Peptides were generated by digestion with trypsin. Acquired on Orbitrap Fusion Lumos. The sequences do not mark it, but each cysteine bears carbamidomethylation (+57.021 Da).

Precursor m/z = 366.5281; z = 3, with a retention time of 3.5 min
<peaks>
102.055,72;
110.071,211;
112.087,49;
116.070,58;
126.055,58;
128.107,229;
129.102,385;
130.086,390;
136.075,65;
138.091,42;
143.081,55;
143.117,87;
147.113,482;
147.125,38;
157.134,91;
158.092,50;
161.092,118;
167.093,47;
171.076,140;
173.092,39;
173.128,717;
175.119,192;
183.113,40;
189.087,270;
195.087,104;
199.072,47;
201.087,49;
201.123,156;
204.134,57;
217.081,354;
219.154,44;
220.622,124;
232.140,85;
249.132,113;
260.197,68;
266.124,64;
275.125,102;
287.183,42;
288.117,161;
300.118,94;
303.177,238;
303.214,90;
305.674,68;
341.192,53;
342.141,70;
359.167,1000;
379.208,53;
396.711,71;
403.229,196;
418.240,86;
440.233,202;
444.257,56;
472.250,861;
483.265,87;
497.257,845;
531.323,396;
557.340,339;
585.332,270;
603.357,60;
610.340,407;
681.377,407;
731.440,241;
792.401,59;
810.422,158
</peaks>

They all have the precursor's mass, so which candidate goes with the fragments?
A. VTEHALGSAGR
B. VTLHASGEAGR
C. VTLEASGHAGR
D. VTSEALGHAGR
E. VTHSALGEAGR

D, sequence VTSEALGHAGR.

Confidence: secure, 99%
Fragment assignments:
mz,ion
175.119,y1
232.140,y2
303.177,y3
440.233,y4
220.622,y4^2+
497.257,y5
249.132,y5^2+
610.340,y6
305.674,y6^2+
681.377,y7
341.192,y7^2+
810.422,y8
201.123,b2
158.092,y1-17
396.711,y8-18^2+
183.113,b2-18
173.128,a2
266.124,int GHA
288.117,int SEA
379.208,int ALGH
102.055,immonium E
110.071,immonium H
112.087,immonium R-17